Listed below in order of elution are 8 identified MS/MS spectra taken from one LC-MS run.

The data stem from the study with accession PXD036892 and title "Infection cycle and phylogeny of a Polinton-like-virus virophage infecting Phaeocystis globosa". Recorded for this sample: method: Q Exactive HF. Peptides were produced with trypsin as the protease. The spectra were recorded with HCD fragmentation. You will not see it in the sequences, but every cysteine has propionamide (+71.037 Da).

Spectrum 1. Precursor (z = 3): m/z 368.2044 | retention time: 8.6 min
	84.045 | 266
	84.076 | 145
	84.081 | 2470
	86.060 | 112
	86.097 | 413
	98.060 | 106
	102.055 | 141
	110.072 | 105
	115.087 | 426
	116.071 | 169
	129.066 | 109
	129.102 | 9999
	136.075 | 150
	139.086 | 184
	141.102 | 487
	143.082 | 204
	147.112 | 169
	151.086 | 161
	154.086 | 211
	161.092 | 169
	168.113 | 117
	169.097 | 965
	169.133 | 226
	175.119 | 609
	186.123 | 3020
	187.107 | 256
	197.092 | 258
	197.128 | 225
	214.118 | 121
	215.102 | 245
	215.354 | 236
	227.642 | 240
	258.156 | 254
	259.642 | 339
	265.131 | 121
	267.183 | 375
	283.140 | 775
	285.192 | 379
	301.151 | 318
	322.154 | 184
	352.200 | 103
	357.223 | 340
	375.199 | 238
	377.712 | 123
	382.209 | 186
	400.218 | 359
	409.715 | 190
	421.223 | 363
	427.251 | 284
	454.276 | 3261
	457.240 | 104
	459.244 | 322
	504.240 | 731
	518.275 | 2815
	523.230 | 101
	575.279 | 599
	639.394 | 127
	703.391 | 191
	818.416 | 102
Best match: GKVDGKPVM(ox)R
Confidence: 99%
Neutral mass: 1101.591 Da; Order taken from the database: G1-K2
Ion assignments:
84.081 → imm K-NH3
168.113 → b2-H2O
169.097 → b2-NH3
175.119 → y1
186.123 → b2
227.642 → y4-CH4SO 2+
258.156 → y2-CH4SO
259.642 → y4 2+
267.183 → b3-H2O
285.192 → b3
301.151 → internal DGK
322.154 → y2
352.200 → y6 2+
357.223 → y3-CH4SO
377.712 → y7-CH4SO 2+
382.209 → b4-H2O
400.218 → b4
409.715 → y7 2+
421.223 → y3
427.251 → y8-CH4SO 2+
454.276 → y4-CH4SO
457.240 → b5
459.244 → y8 2+
518.275 → y4
639.394 → y6-CH4SO
703.391 → y6
818.416 → y7

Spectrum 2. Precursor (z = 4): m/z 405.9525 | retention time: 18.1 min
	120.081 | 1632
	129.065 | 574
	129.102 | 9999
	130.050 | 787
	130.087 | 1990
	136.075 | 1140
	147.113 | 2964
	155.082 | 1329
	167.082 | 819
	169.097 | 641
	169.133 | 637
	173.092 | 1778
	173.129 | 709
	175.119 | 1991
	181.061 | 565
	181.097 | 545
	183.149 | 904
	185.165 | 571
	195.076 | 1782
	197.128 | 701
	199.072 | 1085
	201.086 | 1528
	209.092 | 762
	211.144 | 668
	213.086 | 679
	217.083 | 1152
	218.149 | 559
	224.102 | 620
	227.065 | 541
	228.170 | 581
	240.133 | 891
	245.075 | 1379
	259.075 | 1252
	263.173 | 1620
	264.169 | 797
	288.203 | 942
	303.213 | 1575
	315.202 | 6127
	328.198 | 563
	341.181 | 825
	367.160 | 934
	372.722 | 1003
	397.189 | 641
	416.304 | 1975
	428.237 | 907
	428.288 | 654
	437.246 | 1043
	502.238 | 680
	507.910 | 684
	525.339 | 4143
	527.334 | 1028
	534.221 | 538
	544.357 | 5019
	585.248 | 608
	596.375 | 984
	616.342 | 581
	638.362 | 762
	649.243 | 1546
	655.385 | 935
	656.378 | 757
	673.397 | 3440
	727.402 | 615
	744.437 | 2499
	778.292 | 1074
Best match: VKEM(ox)EDEAEQLRK
Confidence: 99%
Neutral mass: 1619.781 Da; Order taken from the database: E3-D6, Q10-L11
Ion assignments:
129.102 → y1-H2O
130.087 → y1-NH3
147.113 → y1
211.144 → b2-NH3
228.170 → b2
264.169 → y4-NH3 2+
303.213 → y2
328.198 → y5-H2O 2+
372.722 → y6 2+
428.237 → y7-H2O 2+
437.246 → y7 2+
507.910 → y12 3+
527.334 → y4-NH3
534.221 → internal KEM(ox)E
544.357 → y4
655.385 → y5-H2O
656.378 → y5-NH3
673.397 → y5
727.402 → y6-NH3
744.437 → y6

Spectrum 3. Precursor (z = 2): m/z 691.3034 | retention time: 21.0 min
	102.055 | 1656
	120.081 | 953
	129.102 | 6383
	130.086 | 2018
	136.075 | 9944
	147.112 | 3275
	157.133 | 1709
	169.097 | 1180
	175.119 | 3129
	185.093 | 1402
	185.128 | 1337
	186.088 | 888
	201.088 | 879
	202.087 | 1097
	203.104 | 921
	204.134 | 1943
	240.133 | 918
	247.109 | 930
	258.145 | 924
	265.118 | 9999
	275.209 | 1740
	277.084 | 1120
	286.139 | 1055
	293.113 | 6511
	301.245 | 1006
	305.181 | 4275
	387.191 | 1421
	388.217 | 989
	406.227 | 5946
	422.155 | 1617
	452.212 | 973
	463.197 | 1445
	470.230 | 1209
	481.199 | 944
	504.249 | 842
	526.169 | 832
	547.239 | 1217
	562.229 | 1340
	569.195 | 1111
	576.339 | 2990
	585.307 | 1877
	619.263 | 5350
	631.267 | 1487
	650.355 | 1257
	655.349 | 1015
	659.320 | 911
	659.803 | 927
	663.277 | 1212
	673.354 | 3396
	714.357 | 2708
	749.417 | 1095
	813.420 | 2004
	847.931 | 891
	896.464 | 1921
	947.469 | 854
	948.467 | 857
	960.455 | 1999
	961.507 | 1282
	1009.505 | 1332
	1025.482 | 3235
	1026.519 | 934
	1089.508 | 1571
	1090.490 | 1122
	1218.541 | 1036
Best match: YEEM(ox)VEYM(ox)KK
Confidence: 99%
Neutral mass: 1380.592 Da; Order taken from the database: Y7-M8
Ion assignments:
102.055 → imm E
129.102 → y1-H2O
130.086 → y1-NH3
136.075 → imm Y
147.112 → y1
265.118 → a2
275.209 → y2
293.113 → b2
422.155 → b3
569.195 → b4
585.307 → y4
650.355 → y5-CH4SO
714.357 → y5
749.417 → y6-CH4SO
813.420 → y6
960.455 → y7
1089.508 → y8
1218.541 → y9

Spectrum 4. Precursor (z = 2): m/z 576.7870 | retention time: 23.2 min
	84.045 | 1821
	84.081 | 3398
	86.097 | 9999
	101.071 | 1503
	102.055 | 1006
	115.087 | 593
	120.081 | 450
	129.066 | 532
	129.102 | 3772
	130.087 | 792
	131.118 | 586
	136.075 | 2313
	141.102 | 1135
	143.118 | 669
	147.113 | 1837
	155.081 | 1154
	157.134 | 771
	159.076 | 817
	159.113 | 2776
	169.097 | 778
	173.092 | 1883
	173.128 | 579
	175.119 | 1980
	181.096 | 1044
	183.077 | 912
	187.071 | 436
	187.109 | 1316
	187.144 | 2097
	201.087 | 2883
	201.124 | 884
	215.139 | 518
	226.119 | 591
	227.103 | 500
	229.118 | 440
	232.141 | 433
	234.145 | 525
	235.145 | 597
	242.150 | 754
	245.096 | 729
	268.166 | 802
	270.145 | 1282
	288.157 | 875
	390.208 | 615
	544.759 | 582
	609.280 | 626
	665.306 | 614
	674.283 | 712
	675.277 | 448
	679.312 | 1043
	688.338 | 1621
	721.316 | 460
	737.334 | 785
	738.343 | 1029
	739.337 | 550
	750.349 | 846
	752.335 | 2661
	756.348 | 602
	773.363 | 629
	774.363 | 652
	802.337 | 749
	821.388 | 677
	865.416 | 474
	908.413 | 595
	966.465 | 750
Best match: SVTISTNM(ox)AGR
Confidence: 99%
Neutral mass: 1151.559 Da; Order taken from the database: S1-V2, T6-A9
Ion assignments:
86.097 → imm L/I
159.113 → a2
169.097 → b2-H2O
175.119 → y1
187.109 → b2
232.141 → y2
270.145 → b3-H2O
288.157 → b3
665.306 → y6
688.338 → y7-CH4SO
752.335 → y7
865.416 → y8
966.465 → y9

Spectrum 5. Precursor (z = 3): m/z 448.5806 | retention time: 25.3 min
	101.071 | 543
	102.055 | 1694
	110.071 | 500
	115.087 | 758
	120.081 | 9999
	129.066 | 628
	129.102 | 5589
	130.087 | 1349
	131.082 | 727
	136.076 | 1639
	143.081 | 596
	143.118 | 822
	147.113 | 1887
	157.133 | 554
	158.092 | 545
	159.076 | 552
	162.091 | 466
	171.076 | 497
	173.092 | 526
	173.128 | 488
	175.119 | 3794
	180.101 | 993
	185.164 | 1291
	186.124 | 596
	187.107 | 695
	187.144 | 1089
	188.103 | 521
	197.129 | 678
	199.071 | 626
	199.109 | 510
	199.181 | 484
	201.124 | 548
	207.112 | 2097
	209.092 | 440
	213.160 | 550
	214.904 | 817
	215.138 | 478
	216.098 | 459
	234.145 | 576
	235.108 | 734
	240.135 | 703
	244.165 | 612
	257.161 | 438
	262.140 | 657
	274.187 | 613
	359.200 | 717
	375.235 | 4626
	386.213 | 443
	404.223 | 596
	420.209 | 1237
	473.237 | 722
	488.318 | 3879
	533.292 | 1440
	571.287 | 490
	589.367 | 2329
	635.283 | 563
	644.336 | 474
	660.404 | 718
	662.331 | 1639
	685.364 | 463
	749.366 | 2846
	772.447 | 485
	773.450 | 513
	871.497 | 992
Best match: NTKEPNATITVR
Confidence: 99%
Neutral mass: 1342.720 Da; Order taken from the database: N1-T2, K3-E4, P5-N6
Ion assignments:
102.055 → imm E
158.092 → y1-NH3
175.119 → y1
188.103 → a2
199.071 → b2-NH3
216.098 → b2
257.161 → y2-NH3
274.187 → y2
375.235 → y3
473.237 → b4
488.318 → y4
589.367 → y5
660.404 → y6
871.497 → y8

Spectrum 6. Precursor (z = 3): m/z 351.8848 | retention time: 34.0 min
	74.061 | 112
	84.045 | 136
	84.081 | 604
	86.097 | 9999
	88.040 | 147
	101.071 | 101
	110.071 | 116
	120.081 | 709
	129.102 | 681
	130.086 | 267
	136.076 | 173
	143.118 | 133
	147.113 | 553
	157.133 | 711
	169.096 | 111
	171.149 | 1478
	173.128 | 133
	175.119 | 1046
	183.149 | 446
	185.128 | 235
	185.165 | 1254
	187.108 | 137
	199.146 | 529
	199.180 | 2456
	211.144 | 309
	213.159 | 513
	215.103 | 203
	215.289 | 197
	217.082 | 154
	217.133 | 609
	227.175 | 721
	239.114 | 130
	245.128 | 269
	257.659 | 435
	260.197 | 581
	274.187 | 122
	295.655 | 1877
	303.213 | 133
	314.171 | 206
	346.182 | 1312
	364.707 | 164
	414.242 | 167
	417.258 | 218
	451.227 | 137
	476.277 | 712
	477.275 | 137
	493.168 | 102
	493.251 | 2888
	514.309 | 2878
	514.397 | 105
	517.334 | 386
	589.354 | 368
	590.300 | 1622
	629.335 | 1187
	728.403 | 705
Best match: LLVVDPNKR
Confidence: 99%
Neutral mass: 1052.633 Da; Order taken from the database: none
Ion assignments:
84.081 → imm K-NH3
86.097 → imm L/I
88.040 → imm D
171.149 → internal VV-CO
175.119 → y1
185.165 → internal LV-CO
187.108 → internal VD-CO
199.146 → internal VV
199.180 → a2
213.159 → internal LV
215.103 → internal VD
227.175 → b2
257.659 → y4 2+
303.213 → y2
314.171 → internal VVD
364.707 → y6 2+
414.242 → y7 2+
417.258 → y3
514.309 → y4
629.335 → y5
728.403 → y6

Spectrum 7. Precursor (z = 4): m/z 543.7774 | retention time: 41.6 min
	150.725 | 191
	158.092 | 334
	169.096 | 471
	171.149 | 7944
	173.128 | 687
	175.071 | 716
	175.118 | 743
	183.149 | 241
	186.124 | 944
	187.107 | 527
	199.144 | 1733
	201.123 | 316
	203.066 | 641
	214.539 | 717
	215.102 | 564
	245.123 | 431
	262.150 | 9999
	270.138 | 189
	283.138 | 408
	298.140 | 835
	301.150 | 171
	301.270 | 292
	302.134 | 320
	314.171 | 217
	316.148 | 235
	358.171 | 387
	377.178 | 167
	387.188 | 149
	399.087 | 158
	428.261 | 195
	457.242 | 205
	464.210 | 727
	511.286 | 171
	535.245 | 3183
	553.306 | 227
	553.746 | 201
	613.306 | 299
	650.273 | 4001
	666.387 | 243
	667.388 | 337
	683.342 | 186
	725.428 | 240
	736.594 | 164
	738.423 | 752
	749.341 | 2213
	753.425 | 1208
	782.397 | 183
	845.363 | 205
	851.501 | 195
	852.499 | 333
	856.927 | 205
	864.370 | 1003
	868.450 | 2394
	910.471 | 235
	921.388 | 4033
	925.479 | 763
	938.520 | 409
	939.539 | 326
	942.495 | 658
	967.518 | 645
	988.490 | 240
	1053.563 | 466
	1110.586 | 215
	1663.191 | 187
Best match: VVDSLARPIDGKGDVDASDSR
Confidence: 99%
Neutral mass: 2171.080 Da; Order taken from the database: S4-K12
Ion assignments:
158.092 → y1-NH3
171.149 → a2
173.128 → internal SL-CO
175.071 → internal DS-CO
175.118 → y1
186.124 → internal GK
187.107 → internal VD-CO
199.144 → b2
201.123 → internal SL
203.066 → internal DS
215.102 → internal VD
245.123 → y2-NH3
262.150 → y2
298.140 → internal DSL-H2O
301.150 → internal DGK
302.134 → internal VDS
314.171 → b3
316.148 → internal DSL
358.171 → internal DGKG
377.178 → y3
387.188 → internal DSLA
428.261 → internal SLAR
464.210 → y4
511.286 → internal PIDGK
535.245 → y5
553.306 → b11-H2O 2+
650.273 → y6
749.341 → y7
864.370 → y8
921.388 → y9

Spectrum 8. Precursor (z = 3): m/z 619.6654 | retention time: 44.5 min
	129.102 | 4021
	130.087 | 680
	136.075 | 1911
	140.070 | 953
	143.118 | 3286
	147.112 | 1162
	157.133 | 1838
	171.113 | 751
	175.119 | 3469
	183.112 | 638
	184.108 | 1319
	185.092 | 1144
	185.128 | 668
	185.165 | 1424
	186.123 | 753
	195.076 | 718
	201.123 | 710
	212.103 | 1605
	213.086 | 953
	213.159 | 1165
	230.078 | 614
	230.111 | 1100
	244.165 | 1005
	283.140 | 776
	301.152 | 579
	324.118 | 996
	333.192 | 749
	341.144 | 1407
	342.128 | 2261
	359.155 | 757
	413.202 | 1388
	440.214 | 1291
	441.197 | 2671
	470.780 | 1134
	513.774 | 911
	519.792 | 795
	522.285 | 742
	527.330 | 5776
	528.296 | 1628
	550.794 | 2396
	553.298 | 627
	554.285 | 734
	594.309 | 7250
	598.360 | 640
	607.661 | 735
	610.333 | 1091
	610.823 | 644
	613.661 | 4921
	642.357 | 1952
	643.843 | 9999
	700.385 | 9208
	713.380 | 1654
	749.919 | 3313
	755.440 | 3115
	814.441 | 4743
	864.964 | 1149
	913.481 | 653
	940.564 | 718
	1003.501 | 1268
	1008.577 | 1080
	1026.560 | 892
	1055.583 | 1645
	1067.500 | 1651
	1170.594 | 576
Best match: QTEVIVSGPGSGRETAIR
Confidence: 99%
Neutral mass: 1855.974 Da; Order taken from the database: P9-I17
Ion assignments:
175.119 → y1
185.165 → internal VI-CO
212.103 → b2-H2O
213.086 → b2-NH3
213.159 → internal VI
230.111 → b2
341.144 → b3-H2O
342.128 → b3-NH3
359.155 → b3
440.214 → b4-H2O
441.197 → b4-NH3
513.774 → y10-NH3 2+
522.285 → y10 2+
550.794 → y11 2+
553.298 → b5-H2O
554.285 → b5-NH3
594.309 → y12 2+
613.661 → precursor-H2O 3+
643.843 → y13 2+
700.385 → y14 2+
749.919 → y15 2+
864.964 → y17 2+
1170.594 → y12-NH3
Probable co-eluting peptide: ALDGKLDPVVGR (2+, m/z 620.36): b2 185.128, y5 527.330, y6 642.357, b7 713.380, y7 755.440, b10 1008.577, y10 1055.583